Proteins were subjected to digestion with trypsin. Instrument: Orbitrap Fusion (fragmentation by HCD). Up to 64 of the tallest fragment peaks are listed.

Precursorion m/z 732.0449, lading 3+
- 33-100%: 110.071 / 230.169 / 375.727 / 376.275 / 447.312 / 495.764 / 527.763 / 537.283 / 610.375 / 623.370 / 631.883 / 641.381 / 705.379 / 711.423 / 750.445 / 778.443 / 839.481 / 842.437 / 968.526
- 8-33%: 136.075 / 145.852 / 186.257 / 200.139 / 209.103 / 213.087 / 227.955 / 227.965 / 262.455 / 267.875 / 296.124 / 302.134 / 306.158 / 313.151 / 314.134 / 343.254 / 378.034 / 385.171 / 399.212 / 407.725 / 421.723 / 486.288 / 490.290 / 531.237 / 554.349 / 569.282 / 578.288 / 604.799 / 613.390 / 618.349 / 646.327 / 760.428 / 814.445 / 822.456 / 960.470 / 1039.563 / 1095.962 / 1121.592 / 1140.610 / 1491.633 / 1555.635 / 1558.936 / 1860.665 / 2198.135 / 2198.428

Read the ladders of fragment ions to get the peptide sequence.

With m/z 732.0449 and charge 3+, the precursor has a neutral mass of 2193.113 Da.

y ions, from the C-terminus, starting at water plus a proton (19.018):
y1 376.275: +357.257 = K(+229.16)
y2 447.312: +71.037 = A
y3 610.375: +163.063 = Y
y4 711.423: +101.048 = T
y5 839.481: +128.058 = Q
y6 968.526: +129.045 = E
y7 1039.563: +71.037 = A
y8 1140.610: +101.047 = T
Intact peptide (MH+) less the final y ion: 1053.51 = an unread stretch

b series (read from the N-terminus; start 1.007, a proton):
b1 343.254: +342.247 = L/I with the terminal +229.16
b2 490.290: +147.036 = M(+15.99)
b3 618.349: +128.059 = Q
b4 705.379: +87.030 = S
b5 842.437: +137.058 = H

Joining the ladders at b 842.437 and y 1140.610: 212.08 = tentatively D + P, order unknown

These steps get as far as [+229.1629]-LM[+15.9949]QSH<212.08>TAEQTYAK[+229.1629], leaving the gaps open. Read L as L or I.

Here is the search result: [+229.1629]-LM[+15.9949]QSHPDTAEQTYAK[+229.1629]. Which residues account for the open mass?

212.08 = PD (calculated 212.080)
Peptide mass: 2193.114 Da (calculated).

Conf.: firm, 99%
Peak identities:
y1: 376.275
y2: 447.312
y3: 610.375
y4: 711.423
y5: 839.481
y6: 968.526
y7: 1039.563
y8: 1140.610
b1: 343.254
b2: 490.290
b3: 618.349
b4: 705.379
b5: 842.437
b5 2+: 421.723
b7 2+: 527.763
b8 2+: 578.288
y5-NH3: 822.456
b3-CH4SO: 554.349
b4-CH4SO: 641.381
b5-CH4SO: 778.443
b8-H2O 2+: 569.282
b9-H2O 2+: 604.799
a5: 814.445
internal PD: 213.087
internal PDT-H2O: 296.124
internal TAE: 302.134
internal PDT: 314.134
internal PDTA: 385.171
immonium H: 110.071
immonium Y: 136.075
whole tag: 230.169